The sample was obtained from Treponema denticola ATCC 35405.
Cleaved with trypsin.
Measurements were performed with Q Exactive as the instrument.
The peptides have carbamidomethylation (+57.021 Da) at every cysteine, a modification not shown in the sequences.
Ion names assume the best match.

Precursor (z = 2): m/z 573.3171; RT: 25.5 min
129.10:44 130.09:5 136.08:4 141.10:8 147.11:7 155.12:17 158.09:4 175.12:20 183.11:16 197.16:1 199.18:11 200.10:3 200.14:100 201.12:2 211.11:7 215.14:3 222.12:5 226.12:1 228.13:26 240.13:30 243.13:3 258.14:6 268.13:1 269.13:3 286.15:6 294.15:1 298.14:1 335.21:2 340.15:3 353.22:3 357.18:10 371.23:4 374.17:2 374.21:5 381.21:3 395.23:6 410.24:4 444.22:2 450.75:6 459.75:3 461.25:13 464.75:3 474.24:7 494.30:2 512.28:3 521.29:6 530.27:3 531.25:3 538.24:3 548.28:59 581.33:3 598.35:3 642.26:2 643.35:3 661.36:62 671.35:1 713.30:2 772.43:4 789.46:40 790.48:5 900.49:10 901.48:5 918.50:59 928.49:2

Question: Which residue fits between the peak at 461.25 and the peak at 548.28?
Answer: Peak-to-peak difference 87.03; matches serine (S), residue mass 87.03.

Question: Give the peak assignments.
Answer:
200.14: a2
661.36: y6
918.50: y8
548.28: y5
789.46: y7
240.13: int EK-H2O
228.13: b2
175.12: y1
183.11: int LS-H2O
461.25: y4
357.18: b3
900.49: y8-H2O
211.11: b2-NH3
395.23: y7²⁺
258.14: int EK
286.15: y2-NH3
450.75: y8-H2O²⁺
374.21: y3
901.48: y8-NH3
158.09: y1-NH3
772.43: b7
371.23: int IEK
531.25: y5-NH3
353.22: int IEK-H2O
581.33: b5-NH3
243.13: int IE
200.10: int AQ
340.15: b3-NH3
598.35: b5
459.75: y8²⁺
643.35: y6-H2O
530.27: y5-H2O
215.14: int IE-CO
444.22: y4-NH3
374.17: int SSAQ
201.12: int LS

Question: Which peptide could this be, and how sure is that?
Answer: NIEKLSSAQR
Conf.: confident